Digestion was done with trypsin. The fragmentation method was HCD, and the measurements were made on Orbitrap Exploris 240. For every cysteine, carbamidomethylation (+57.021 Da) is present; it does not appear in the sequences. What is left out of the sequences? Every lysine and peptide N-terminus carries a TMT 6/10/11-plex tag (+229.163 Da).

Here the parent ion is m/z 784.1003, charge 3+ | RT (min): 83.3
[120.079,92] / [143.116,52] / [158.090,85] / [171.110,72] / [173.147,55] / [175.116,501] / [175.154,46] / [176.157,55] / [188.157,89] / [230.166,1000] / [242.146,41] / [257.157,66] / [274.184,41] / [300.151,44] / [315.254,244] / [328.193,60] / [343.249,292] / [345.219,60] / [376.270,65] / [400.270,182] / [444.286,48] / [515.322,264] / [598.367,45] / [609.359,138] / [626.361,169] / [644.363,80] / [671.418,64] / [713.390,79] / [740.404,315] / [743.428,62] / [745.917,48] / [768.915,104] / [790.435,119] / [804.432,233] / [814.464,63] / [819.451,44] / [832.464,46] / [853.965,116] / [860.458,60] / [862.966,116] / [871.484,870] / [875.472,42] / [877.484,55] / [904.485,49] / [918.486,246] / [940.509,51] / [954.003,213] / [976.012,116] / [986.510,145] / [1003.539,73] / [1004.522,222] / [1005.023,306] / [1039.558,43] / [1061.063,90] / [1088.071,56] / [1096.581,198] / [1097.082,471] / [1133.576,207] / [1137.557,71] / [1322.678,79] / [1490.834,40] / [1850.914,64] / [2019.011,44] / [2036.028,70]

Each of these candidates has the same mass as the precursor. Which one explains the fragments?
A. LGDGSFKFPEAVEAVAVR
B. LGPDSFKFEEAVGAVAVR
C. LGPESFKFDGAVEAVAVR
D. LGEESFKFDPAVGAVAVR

Selected: C, LGPESFKFDGAVEAVAVR. Matches (b and y ions) = 18 for A, 15 for B, 30 for C and 13 for D.

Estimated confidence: 99%
Fragment assignments:
120.079 → F immonium
143.116 → AV-CO internal
158.090 → y1-NH3
171.110 → AV internal
175.116 → y1
230.166 → intact tag
242.146 → AVA internal
257.157 → y2-NH3
274.184 → y2
300.151 → AVE internal
315.254 → a1
328.193 → y3-NH3
343.249 → b1
345.219 → y3
400.270 → b2
444.286 → y4
515.322 → y5
598.367 → a4
609.359 → b7²⁺
626.361 → b4
644.363 → y6
713.390 → b5
740.404 → b9²⁺
743.428 → y7
745.917 → y12²⁺
768.915 → b10²⁺
804.432 → b11²⁺
814.464 → y8
819.451 → y13²⁺
832.464 → a6
853.965 → b12²⁺
860.458 → b6
862.966 → y14²⁺
871.484 → y9
918.486 → b13²⁺
954.003 → b14²⁺
976.012 → y16²⁺
986.510 → y10
1003.539 → b15²⁺
1004.522 → y17²⁺
1005.023 → y17²⁺+i
1133.576 → y11
1490.834 → y12